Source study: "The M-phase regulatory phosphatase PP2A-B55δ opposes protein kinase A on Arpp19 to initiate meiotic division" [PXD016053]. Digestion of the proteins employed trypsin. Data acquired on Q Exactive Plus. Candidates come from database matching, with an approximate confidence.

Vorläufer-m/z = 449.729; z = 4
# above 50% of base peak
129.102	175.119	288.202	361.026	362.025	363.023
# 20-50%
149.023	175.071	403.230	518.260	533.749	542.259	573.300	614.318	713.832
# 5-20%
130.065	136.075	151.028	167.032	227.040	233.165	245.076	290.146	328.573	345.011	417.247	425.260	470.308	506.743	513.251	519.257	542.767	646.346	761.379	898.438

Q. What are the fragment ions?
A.
y1	175.119
y2	290.146
y3	403.230
y8++	506.743
y4	518.260
y9-NH3++	533.749
y9++	542.259
b6	614.318
y5	646.346
y12++	713.832
y6	761.379
y7	898.438

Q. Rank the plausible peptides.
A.
- GALKDEVANHDKDLDR (prob. 0.99)

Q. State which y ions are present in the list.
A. y1, y2, y3, y4, y5, y6, y7, y8, y9 and y12.

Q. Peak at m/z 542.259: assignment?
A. You are looking at y9++ at m/z 542.259, which corresponds to the last 9 residues (ANHDKDLDR), charge 2+.

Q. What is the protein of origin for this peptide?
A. Cingulin (cgn, Q9PTD7), residues 597 to 612; number of other genes with the same peptide: 1.

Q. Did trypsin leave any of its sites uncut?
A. Number missed: 2, directly after K4 and K12.